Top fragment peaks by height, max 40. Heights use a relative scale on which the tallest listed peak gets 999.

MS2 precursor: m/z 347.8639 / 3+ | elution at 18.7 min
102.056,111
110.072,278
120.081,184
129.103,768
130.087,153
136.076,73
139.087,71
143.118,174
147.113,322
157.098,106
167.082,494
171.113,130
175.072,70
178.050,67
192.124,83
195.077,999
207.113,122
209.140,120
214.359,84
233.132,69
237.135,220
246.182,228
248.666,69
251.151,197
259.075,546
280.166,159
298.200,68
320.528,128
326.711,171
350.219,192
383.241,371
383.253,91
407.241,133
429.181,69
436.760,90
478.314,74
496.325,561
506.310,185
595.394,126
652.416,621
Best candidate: EM[Oxidation]IGVIHVK
How sure: confident
Mods: oxidation on M2
Chemical formula: C46H80N12O13S
Mass error: +1.0 ppm
Explained intensity: 68%
Bonds covered: 7 of 8
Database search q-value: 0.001
Measured neutral mass: 1040.570 Da
Identified fragments:
mz,ion
102.06,a(1)
110.07,imm H
129.10,y(1)-H2O
130.09,y(1)-NH3
143.12,internal IG-CO
147.11,y(1)
157.10,internal GV
171.11,internal IG
192.12,y(3)²⁺
209.14,internal HV-CO
237.14,internal HV
246.18,y(2)
248.67,y(4)²⁺
251.15,internal IH
259.08,b(2)-H2O
298.20,y(5)²⁺
326.71,y(6)²⁺
350.22,internal VIH
383.24,y(3)
383.25,y(7)²⁺
407.24,internal GVIH
429.18,b(4)-H2O
478.31,y(4)-H2O
496.33,y(4)
595.39,y(5)
652.42,y(6)

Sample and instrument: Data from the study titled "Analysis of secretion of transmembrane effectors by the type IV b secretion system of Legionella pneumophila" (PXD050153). The specimen is from Legionella pneumophila. The proteins had been digested by trypsin. The peptide ions were fragmented by HCD; the mass spectrometer was Q Exactive.